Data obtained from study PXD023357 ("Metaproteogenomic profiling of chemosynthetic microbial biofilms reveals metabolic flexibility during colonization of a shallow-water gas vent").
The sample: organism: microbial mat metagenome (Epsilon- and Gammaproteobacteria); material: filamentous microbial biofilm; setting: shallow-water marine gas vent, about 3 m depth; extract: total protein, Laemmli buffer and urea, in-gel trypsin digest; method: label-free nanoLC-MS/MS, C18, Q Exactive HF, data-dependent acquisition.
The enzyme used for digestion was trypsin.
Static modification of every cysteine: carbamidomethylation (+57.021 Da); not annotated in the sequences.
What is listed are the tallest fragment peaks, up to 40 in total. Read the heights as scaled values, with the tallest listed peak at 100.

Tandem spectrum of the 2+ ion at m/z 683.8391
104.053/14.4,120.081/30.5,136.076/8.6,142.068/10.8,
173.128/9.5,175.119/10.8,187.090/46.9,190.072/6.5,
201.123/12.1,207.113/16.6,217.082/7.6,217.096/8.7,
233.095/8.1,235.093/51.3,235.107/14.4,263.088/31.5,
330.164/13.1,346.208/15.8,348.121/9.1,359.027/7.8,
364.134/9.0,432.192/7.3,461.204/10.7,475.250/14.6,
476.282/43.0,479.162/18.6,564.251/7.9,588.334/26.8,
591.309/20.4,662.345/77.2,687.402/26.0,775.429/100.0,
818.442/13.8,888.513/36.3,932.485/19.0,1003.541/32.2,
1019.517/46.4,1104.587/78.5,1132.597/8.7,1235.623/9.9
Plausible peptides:
1. MMTDIIADSLTR [99%]
Modified residues: none
Formula: C56H99N15O20S2
Calculated mass: 1365.6632 Da
Precursor error: +0.3 ppm
Intensity explained: 64%
Bond coverage: 9 of 11
Precursor neutral mass: 1365.664 Da
Residues the ladder does not order: S9-T11
Fragment annotation: 775.429 (y7+); 1104.587 (y10+); 662.345 (y6+); 235.093 (a2+); 476.282 (y4+); 888.513 (y8+); 1003.541 (y9+); 263.088 (b2+); 591.309 (y5+); 479.162 (b4+); 104.053 (immonium M); 330.164 (int. TDI); 201.123 (int. SL); 175.119 (y1+); 461.204 (int. MTDI); 1235.623 (y11+); 173.128 (int. SL-CO); 348.121 (int. MTD); 364.134 (b3+); 233.095 (int. MT); 217.082 (int. TD)